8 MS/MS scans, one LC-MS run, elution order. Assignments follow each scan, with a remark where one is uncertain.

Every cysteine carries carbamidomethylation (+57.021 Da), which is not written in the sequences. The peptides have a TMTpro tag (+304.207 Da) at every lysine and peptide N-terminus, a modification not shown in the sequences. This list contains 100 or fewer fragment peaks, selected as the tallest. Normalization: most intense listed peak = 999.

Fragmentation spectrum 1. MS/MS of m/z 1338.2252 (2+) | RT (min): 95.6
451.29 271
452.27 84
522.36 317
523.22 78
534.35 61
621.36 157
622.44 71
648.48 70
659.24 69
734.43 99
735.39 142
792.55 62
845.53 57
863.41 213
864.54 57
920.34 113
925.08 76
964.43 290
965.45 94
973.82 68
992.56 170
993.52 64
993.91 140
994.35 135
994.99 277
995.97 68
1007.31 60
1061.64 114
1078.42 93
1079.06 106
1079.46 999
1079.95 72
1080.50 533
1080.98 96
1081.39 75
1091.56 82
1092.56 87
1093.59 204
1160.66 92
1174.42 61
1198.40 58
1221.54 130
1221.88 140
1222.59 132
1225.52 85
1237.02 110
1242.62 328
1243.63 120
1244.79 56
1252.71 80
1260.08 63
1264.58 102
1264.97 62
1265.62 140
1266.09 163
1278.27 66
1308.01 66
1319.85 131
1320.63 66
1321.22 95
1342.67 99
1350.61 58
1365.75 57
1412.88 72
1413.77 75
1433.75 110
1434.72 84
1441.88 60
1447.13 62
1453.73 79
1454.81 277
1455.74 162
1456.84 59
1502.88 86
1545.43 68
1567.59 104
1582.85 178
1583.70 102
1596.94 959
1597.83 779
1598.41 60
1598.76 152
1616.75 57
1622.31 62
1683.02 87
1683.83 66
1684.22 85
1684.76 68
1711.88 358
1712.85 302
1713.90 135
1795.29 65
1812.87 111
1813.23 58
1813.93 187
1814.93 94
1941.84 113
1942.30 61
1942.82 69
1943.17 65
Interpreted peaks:
  451.29 y1
  522.36 y2
  621.36 y3
  734.43 y4
  992.56 y6
  1093.59 y7
  1221.54 y8
  1433.75 y10
  1596.94 y11
  1711.88 y12
  534.35 b2
  648.48 b4
  735.39 b5
  863.41 b6
  964.43 b7
  1079.46 b8
  1242.62 b9
  1454.81 b11
  1582.85 b12
  1683.83 b13
  1941.84 b15
  1225.52 b9-NH3
  1812.87 b14 or y13
  452.27 y1 iso1
  523.22 y2 iso1
  622.44 y3 iso1
  864.54 b6 iso1
  965.45 b7 iso1
  993.52 y6 iso1
  1243.63 b9 iso1
  1434.72 y10 iso1
  1455.74 b11 iso1
  1583.70 b12 iso1
  1597.83 y11 iso1
  1712.85 y12 iso1
Rank 1: TQGGSQTN(+0.98)YVLQTEELVAK (70%); or TQGGSQ(+0.98)TNYVLQTEELVAK (25%)
The peaks do not settle the modification site.
Observed mass: 2674.436 Da

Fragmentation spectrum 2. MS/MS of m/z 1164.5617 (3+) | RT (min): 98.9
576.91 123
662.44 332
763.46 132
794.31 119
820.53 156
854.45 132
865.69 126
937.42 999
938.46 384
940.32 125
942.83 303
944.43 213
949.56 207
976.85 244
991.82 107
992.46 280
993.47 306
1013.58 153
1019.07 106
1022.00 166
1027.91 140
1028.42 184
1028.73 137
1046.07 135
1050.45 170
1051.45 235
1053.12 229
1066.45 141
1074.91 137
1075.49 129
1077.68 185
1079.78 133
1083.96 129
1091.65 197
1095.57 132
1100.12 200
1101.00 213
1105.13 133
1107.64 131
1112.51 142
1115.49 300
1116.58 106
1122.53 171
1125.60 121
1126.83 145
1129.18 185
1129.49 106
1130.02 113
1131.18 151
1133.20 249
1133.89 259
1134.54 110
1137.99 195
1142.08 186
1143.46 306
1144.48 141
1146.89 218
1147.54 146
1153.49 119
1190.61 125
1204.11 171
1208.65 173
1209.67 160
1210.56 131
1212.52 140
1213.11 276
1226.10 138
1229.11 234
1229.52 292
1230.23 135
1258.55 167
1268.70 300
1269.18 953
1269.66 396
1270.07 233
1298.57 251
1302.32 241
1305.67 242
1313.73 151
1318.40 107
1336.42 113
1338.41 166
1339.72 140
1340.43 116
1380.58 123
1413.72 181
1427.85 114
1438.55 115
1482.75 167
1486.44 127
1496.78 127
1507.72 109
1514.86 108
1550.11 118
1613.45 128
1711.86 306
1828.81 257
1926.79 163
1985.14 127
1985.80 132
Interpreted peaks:
  662.44 y3
  937.42 y5
  1050.45 y6
  1208.65 y8
  1507.72 y11
  1133.89 y18++
  854.45 b4
  942.83 b14++
  992.46 b15++
  1027.91 b16++
  1142.08 b18++
  1134.54 y7-NH3
  1190.61 y8-H2O
  1268.70 b21-H2O++
  938.46 y5 iso1
  1209.67 y8 iso1
Rank 1: QNFCGQEGLCDTLGVADIGTICDPNK as its M+1 isotope (35%); or QN(+0.98)FCGQEGLCDTLGVADIGTICDPNK (15%); or Q(+0.98)NFCGQEGLCDTLGVADIGTICDPNK (10%); or QNFCGQ(+0.98)EGLCDTLGVADIGTICDPNK (10%)
Either deamidation, or the instrument picked a heavier isotope.
Observed mass: 3490.663 Da (M+1 peak)

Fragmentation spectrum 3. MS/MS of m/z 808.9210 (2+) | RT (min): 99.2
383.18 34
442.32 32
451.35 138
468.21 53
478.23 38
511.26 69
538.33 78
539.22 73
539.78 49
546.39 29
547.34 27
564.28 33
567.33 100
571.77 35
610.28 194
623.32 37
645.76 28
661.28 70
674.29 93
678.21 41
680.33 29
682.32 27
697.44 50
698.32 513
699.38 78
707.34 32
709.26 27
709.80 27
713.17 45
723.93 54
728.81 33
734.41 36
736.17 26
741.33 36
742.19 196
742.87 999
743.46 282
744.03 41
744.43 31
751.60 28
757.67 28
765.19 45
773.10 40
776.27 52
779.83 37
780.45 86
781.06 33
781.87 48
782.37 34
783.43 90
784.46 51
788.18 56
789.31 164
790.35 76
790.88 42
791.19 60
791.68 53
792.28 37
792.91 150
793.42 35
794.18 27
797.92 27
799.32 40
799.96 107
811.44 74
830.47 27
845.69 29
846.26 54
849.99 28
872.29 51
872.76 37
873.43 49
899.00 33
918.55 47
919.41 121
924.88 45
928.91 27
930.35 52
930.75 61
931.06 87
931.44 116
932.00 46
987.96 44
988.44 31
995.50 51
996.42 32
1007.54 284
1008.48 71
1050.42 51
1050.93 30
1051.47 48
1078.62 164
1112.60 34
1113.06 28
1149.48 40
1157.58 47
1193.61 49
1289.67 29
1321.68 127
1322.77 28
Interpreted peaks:
  610.28 y5
  709.26 y6
  919.41 y8
  1050.42 y9
  1149.48 y10
  468.21 b1
  567.33 b2
  698.32 b3
  811.44 b4
  1007.54 b6
  1078.62 b7
  1193.61 b8
  1321.68 b9
  789.31 y7-NH3
  680.33 b3-H2O
  783.43 a4
  799.96 parent-H2O++
  699.38 b3 iso1
  790.35 y7-NH3 iso1
  1008.48 b6 iso1
  1322.77 b9 iso1
Rank 1: YVMLPVADQYN (99%)
Mods: only the fixed ones | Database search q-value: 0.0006 | Observed mass: 1615.827 Da

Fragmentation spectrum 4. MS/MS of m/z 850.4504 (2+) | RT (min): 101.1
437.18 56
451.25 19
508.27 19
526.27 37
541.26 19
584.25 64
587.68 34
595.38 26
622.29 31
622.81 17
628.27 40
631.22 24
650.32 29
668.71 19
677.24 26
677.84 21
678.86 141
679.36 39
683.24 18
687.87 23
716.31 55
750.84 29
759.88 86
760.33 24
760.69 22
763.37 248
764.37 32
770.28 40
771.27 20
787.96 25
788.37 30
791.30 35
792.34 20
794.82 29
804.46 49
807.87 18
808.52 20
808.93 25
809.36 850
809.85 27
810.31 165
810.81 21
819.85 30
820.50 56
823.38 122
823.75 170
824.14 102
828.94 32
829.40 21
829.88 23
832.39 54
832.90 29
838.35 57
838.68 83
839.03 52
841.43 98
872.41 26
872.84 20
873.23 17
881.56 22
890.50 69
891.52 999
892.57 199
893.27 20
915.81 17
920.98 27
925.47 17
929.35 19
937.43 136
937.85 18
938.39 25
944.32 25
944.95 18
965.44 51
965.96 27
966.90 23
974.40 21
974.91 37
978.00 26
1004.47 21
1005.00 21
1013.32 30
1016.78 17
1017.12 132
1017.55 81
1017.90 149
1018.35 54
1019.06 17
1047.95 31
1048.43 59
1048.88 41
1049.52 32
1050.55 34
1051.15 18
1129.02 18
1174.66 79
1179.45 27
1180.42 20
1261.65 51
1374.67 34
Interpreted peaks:
  526.27 y5
  809.36 y8
  937.43 y9
  1050.55 y10
  650.32 b3
  763.37 b4
  891.52 b5
  1174.66 b8
  1261.65 b9
  1374.67 b10
  791.30 y8-H2O
  622.29 a3
  1017.55 a7
  841.43 parent-H2O++
  764.37 b4 iso1
  792.34 y8-H2O iso1
  892.57 b5 iso1
Rank 1: TMLLQPGESLGSY (99%)
Mods: only the fixed ones | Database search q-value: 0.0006 | Observed mass: 1698.886 Da

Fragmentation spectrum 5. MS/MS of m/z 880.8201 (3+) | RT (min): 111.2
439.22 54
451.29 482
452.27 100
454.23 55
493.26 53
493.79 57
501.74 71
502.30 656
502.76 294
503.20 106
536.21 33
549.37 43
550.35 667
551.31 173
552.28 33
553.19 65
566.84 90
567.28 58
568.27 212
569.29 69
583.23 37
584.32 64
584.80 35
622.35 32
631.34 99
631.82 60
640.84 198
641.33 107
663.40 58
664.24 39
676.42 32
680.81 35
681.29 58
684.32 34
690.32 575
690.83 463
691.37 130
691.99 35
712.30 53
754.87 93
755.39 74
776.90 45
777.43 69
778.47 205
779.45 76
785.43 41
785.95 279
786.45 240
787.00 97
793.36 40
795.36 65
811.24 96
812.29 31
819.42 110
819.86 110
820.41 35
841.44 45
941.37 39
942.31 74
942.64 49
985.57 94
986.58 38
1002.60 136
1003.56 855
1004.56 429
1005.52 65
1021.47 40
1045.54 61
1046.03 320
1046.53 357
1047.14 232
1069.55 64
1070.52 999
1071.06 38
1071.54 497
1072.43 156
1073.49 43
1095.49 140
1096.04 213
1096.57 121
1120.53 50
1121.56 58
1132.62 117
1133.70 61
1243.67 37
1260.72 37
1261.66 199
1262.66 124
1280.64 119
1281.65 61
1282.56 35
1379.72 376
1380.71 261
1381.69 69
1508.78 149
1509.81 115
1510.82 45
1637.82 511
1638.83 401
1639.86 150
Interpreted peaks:
  451.29 y1
  550.35 y2
  663.40 y3
  778.47 y4
  1003.56 y6
  502.30 y6++
  1132.62 y7
  566.84 y7++
  1261.66 y8
  631.34 y8++
  680.81 y9++
  785.95 y11++
  1045.54 y15++
  795.36 b4
  1070.52 b6
  1280.64 b8
  640.84 b8++
  1379.72 b9
  690.32 b9++
  1508.78 b10
  754.87 b10++
  1637.82 b11
  819.42 b11++
  1046.53 b15++
  1096.04 b16++
  985.57 y6-H2O
  1243.67 y8-H2O
  452.27 y1 iso1
  779.45 y4 iso1
  1004.56 y6 iso1
  1133.70 y7 iso1
  1281.65 b8 iso1
  1380.71 b9 iso1
  1509.81 b10 iso1
  1638.83 b11 iso1
Rank 1: VFDEFQPLVEEPQN(+0.98)LVK (85%); or VFDEFQPLVEEPQ(+0.98)NLVK (10%)
The peaks do not settle the modification site.
Mods: deamidation on N14 | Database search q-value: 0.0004 | Observed mass: 2639.438 Da

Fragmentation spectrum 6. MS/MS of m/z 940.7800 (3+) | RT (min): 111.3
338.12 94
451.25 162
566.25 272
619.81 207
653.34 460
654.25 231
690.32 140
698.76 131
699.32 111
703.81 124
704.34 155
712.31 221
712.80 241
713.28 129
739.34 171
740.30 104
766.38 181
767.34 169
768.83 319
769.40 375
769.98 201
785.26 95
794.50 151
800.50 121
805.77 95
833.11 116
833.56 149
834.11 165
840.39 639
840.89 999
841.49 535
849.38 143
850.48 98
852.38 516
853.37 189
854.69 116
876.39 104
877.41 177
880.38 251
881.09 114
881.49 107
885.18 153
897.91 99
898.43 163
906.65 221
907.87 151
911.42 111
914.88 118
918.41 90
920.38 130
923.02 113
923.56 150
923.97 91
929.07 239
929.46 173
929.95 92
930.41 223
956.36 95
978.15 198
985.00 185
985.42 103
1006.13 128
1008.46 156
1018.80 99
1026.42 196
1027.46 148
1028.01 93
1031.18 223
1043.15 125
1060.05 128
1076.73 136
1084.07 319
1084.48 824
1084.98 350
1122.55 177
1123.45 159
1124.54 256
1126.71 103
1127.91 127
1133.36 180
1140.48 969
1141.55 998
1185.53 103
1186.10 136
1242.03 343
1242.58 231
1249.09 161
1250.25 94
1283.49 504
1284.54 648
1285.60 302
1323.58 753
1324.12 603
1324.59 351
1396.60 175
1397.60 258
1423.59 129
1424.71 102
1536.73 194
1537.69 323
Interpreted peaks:
  338.12 y2
  451.25 y3
  566.25 y4
  653.34 y5
  766.38 y6
  880.38 y7
  1008.46 y8
  1283.49 y10
  1396.60 y11
  698.76 y11++
  840.89 y13++
  985.00 y16++
  739.34 b4
  852.38 b5
  1026.42 b7
  1141.55 b8
  712.80 b10++
  1537.69 b11
  769.40 b11++
  849.38 b12++
  1028.01 b15++
  1084.48 b16++
  1127.91 b17++
  1185.53 b18++
  1242.03 b19++
  1323.58 b20++
  703.81 b10-H2O++
  911.42 a6
  897.91 y14++ or b13-H2O++
  654.25 y5 iso1
  740.30 b4 iso1
  853.37 b5 iso1
  1027.46 b7 iso1
Rank 1: DGFDISSN(+0.98)PWICDQNLSDLYR (90%)
Mods: deamidation on N8 | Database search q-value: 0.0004 | Protein: Leucine rich alpha-2-glycoprotein 1 (LRG1, F7HCV8) | Observed mass: 2819.318 Da

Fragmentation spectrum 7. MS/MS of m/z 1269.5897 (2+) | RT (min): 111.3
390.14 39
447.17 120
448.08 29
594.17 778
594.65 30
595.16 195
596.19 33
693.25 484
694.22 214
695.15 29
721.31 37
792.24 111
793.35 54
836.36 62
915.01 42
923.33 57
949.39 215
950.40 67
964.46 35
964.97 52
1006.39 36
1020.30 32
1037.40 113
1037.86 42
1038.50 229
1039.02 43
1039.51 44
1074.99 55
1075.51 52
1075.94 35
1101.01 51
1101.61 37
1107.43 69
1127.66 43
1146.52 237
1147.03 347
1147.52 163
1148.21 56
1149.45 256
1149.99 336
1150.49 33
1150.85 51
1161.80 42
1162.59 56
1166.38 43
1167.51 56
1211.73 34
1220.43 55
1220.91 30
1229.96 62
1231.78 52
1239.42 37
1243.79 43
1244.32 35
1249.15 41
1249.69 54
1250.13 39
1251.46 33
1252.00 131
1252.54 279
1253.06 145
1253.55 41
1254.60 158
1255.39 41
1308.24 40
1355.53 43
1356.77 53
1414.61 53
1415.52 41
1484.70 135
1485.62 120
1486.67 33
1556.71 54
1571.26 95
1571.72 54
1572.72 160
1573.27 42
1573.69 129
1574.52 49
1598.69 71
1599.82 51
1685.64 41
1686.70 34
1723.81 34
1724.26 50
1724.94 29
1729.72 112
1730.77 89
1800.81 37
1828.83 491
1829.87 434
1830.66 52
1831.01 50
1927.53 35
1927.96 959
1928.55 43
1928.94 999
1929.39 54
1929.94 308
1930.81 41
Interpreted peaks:
  390.14 y3
  447.17 y4
  594.17 y5
  693.25 y6
  792.24 y7
  721.31 b3
  836.36 b4
  949.39 b5
  1006.39 b6
  1107.43 b7
  1254.60 b8
  1355.53 b9
  1484.70 b10
  1037.40 y9-NH3
  1166.38 y10-NH3
  1414.61 y12-NH3
  1685.64 y15-NH3
  1800.81 y16-NH3
  1729.72 b12-NH3
  1828.83 b13-NH3
  448.08 y4 iso1
  694.22 y6 iso1
  793.35 y7 iso1
  950.40 b5 iso1
  1415.52 y12-NH3 iso1
  1485.62 b10 iso1
  1686.70 y15-NH3 iso1
  1730.77 b12-NH3 iso1
  1829.87 b13-NH3 iso1
Rank 1: QCQDLGTFTEN(+0.98)M(+15.99)VVFGCPN (90%)
Mods: deamidation on N11 and oxidation on M12 | Observed mass: 2537.165 Da

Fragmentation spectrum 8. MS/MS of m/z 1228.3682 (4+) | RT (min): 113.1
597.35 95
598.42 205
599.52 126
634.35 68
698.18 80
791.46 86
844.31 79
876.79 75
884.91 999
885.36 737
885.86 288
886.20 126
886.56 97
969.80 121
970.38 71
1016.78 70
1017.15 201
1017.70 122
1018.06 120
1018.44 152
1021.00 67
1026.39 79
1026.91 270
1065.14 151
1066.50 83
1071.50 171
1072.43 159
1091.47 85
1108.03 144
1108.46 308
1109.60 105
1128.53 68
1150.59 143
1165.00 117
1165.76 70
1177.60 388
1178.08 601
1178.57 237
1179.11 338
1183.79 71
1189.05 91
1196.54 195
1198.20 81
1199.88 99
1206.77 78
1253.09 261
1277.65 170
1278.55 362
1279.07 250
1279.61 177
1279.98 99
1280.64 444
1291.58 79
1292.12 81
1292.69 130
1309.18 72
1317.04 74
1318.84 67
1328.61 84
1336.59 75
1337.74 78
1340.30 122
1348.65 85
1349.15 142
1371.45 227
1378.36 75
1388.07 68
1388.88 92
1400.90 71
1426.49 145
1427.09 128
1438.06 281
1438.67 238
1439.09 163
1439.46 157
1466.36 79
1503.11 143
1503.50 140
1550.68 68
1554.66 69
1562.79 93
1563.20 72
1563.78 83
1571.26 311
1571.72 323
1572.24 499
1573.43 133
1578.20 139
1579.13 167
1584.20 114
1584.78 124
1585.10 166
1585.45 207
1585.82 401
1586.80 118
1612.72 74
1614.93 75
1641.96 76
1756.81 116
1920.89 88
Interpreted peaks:
  598.42 y2
  844.31 y4
  1071.50 y6
  884.91 y12++
  1178.08 y17++
  1292.12 y19++
  1348.65 y20++
  634.35 b3
  969.80 b14++
  1026.39 b15++
  1108.46 b16++
  1278.55 b19++
  1571.72 b24++
  1280.64 b30+++
  1554.66 y10-H2O
  1183.79 b8-H2O
  1920.89 b14-NH3
Rank 1: VTEGPRQEYSENNENYIEVPLIFDPVTREDLNMDFK as its M+1 isotope (35%); or VTEGPRQ(+0.98)EYSENNENYIEVPLIFDPVTREDLNMDFK (15%); or VTEGPRQEYSENNENYIEVPLIFDPVTREDLN(+0.98)MDFK (10%); or VTEGPRQEYSENN(+0.98)ENYIEVPLIFDPVTREDLNMDFK (10%)
Either deamidation, or the instrument picked a heavier isotope.
Observed mass: 4909.444 Da (M+1 peak)

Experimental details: The sample analysed here came from Macaca mulatta. Experimental condition: run type: fraction series; material: seminal fluid; mixed conditions: pre-THC, moderate THC, heavy THC and post-discontinuation samples plus pooled reference. The peptides result from digestion with trypsin. Acquisition instrument: Orbitrap Fusion. Expect fragment mass errors of up to 0.5 m/z.